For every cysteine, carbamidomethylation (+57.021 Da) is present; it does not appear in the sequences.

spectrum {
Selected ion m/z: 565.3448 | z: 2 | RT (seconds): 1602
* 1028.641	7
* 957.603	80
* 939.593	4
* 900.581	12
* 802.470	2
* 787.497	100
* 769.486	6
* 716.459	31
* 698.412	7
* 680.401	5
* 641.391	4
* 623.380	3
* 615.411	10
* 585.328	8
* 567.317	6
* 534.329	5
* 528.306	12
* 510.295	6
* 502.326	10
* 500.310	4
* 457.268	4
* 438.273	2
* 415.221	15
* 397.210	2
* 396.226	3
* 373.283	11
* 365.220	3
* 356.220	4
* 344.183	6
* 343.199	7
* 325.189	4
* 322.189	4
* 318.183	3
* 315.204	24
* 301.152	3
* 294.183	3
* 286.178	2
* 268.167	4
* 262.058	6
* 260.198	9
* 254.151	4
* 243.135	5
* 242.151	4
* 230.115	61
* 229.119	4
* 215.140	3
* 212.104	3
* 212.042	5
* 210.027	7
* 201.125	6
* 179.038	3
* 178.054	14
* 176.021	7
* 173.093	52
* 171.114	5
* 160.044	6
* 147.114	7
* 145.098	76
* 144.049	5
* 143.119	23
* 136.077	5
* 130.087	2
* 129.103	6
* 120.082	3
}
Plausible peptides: {"TAGIATLEILK": 0.99}
Mods: none; Molecular formula: C51H92N12O16; Explained intensity: 79%; Bond coverage: 10 of 10; Species: Kuenenia stuttgartiensis; Neutral mass: 1128.675 Da; Order not shown by the fragments: none
Peaks accounted for: y1-18 = 129.103 | y1-17 = 130.087 | internal GI-28 = 143.119 | a2 = 145.098 | y1 = 147.114 | internal GI = 171.114 | b2 = 173.093 | b3-18 = 212.104 | internal TL = 215.140 | b3 = 230.115 | internal AGI = 242.151 | internal LE = 243.135 | y2 = 260.198 | internal IAT-18 = 268.167 | internal IAT = 286.178 | a4 = 315.204 | b4-18 = 325.189 | b4 = 343.199 | internal TLE = 344.183 | internal LEI = 356.220 | y3 = 373.283 | b5-18 = 396.226 | internal ATLE = 415.221 | internal TLEI = 457.268 | y4 = 502.326 | y5 = 615.411 | y6 = 716.459 | y7-18 = 769.486 | y7 = 787.497 | y8 = 900.581 | y9-18 = 939.593 | y9 = 957.603 | y10 = 1028.641

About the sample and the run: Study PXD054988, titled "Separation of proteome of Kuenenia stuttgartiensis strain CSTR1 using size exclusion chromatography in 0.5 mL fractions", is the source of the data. The sample was prepared from Candidatus Kuenenia stuttgartensis. Enzymatic digestion was performed using trypsin. Instrument: Orbitrap Fusion; fragmentation: HCD.